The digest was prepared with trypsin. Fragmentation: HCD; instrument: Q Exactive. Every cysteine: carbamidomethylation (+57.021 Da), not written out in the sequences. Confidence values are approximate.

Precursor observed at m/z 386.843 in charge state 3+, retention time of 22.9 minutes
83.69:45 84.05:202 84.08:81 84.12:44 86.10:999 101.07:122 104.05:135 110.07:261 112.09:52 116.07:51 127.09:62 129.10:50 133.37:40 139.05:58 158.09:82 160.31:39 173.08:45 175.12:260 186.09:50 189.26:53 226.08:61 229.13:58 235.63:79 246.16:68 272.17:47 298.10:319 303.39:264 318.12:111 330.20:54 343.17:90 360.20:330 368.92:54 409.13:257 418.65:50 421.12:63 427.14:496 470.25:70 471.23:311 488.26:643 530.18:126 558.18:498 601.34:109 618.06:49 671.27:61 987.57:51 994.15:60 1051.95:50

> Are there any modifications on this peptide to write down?
Negative.

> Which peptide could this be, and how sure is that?
HCEMIQNAR
Estimated probability: 99%

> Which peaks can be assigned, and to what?
E-H2O immonium 84.05, L/I immonium 86.10, Q immonium 101.07, M immonium 104.05, H immonium 110.07, R-NH3 immonium 112.09, y1-NH3 158.09, y1 175.12, internal-NA 186.09, y2-NH3 229.13, y2 246.16, b2 298.10, y3-NH3 343.17, y3 360.20, b3-H2O 409.13, internal-CEM 421.12, b3 427.14, y4-H2O 470.25, y4-NH3 471.23, y4 488.26, a4 530.18, b4 558.18, y5 601.34, b5 671.27